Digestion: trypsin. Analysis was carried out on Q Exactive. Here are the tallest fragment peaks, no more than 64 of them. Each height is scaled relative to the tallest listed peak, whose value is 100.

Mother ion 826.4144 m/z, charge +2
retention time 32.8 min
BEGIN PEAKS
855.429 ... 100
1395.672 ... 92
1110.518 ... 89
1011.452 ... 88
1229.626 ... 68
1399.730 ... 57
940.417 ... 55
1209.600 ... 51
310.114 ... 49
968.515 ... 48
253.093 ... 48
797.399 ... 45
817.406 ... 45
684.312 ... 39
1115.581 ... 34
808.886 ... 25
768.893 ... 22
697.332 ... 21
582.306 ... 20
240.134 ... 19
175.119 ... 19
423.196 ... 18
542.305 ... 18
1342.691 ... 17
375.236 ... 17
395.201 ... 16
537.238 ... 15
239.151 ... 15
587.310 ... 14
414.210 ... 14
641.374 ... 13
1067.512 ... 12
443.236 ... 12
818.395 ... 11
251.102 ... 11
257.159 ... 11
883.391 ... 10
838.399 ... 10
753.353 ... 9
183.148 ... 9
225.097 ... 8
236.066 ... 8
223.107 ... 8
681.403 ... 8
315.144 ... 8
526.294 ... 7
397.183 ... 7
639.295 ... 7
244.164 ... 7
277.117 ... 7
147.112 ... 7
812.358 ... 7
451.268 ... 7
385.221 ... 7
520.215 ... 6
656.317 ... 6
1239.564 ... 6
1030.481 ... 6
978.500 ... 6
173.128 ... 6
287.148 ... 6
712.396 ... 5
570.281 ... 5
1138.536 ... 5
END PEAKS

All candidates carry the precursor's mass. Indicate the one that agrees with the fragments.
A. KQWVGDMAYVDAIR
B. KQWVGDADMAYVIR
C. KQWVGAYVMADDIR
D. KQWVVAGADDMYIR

Choice D, KQWVVAGADDMYIR. Count the b and y ions that match: 8 for A, 7 for B, 7 for C and 16 for D.

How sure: good
Runners-up: KQWVVAGADDM(ox)FIR (speculative)
Interpreted peaks (first sequence): {"y1": 175.119, "y3": 451.268, "y4": 582.306, "y5": 697.332, "y6": 812.358, "y7": 883.391, "y8": 940.417, "y9": 1011.452, "y10": 1110.518, "y11": 1209.600, "y12": 1395.672, "b2": 257.159, "b3": 443.236, "b4": 542.305, "b5": 641.374, "b7 2+": 385.221, "y13-H2O 2+": 753.353, "b2-H2O": 239.151, "b2-NH3": 240.134, "precursor-H2O 2+": 817.406, "internal-QW-CO": 287.148, "internal-QW": 315.144, "internal-QWV": 414.210}
Looks chimeric with: DHGINFIGPNPDSIR, charge 2, m/z 826.41; its peaks: b2 253.093, b3 310.114, y3 375.236, b4 423.196, b5 537.238, y5 587.310, b6 684.312, y8 855.429, y9 968.515, y10 1115.581, y11 1229.626, y13 1399.730